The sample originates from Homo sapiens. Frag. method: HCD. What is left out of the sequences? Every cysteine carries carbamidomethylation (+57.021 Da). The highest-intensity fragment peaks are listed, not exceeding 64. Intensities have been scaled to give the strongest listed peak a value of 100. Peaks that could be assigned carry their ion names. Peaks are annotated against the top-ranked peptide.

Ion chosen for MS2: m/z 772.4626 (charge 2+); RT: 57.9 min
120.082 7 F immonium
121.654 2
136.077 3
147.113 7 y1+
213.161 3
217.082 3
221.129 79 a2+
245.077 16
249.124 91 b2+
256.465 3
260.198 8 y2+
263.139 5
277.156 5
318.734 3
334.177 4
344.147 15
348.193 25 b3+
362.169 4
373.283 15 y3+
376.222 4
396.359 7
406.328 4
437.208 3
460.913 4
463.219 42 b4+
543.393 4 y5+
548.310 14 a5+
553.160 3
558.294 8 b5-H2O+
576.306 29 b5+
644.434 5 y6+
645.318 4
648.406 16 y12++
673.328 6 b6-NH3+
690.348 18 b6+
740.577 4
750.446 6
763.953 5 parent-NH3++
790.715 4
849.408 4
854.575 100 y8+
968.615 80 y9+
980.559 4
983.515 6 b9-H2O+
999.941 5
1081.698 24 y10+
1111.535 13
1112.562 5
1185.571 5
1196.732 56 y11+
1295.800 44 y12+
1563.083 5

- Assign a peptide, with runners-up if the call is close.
  #1 TFVDINPLTGIILK (firm, 99%)

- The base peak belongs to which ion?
  m/z: 854.575 | Ion: y8+ | Description: the last 8 residues (PLTGIILK), charge 1+

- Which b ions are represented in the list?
  b2, b3, b4, b5 and b6.

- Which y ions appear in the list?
  y1, y2, y3, y5, y6, y8, y9, y10, y11 and y12.